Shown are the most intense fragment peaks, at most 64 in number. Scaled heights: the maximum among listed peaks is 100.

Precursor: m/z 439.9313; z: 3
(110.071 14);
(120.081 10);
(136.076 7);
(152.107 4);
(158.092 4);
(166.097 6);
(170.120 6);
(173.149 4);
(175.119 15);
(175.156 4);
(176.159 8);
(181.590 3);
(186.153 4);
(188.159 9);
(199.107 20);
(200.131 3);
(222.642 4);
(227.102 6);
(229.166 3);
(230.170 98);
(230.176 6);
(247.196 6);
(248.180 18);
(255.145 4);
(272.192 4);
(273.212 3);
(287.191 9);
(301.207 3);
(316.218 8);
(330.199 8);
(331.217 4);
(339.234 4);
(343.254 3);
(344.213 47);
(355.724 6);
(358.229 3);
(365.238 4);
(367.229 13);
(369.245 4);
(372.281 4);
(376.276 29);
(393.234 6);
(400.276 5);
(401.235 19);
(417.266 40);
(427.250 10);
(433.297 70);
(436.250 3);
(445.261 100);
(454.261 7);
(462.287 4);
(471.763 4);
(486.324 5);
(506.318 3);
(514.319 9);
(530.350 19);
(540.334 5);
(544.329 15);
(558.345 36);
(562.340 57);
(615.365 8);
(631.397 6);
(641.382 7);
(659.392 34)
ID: (tmt)-NTLTPEGK(tmt) (99%)
Mods: a TMT 6/10/11-plex tag on the N-terminus and a TMT 6/10/11-plex tag on K8
Calculated mass: 1316.7706 Da
Precursor mass error: +1.1 ppm
Share of listed intensity explained: 69%
Backbone bonds with an ion: 7 of 7
Organism: Sus scrofa
Order taken from the database: none
Annotation: 445.261 b_2; 230.170 whole tag; 433.297 y_2; 562.340 y_3; 344.213 b_1; 417.266 a_2; 558.345 b_3; 659.392 b_4; 376.276 y_1; 199.107 int. TP; 530.350 a_3; 544.329 y_3-H2O; 427.250 b_2-H2O; 316.218 a_1; 330.199 y_4++; 641.382 b_4-H2O; 631.397 a_4; 227.102 int. PE; 540.334 b_3-H2O

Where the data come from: This sample is of Sus scrofa domesticus origin. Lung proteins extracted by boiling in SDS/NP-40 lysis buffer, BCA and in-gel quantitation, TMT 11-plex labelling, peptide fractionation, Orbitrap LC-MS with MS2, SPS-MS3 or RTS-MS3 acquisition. Sample conditions: material: lung tissue; tmt mix: control and hydrogen sulfide inhalation lung samples; fraction: fraction 4. Cleavage enzyme: trypsin. Fragmentation by HCD; spectra measured on Orbitrap Fusion Lumos.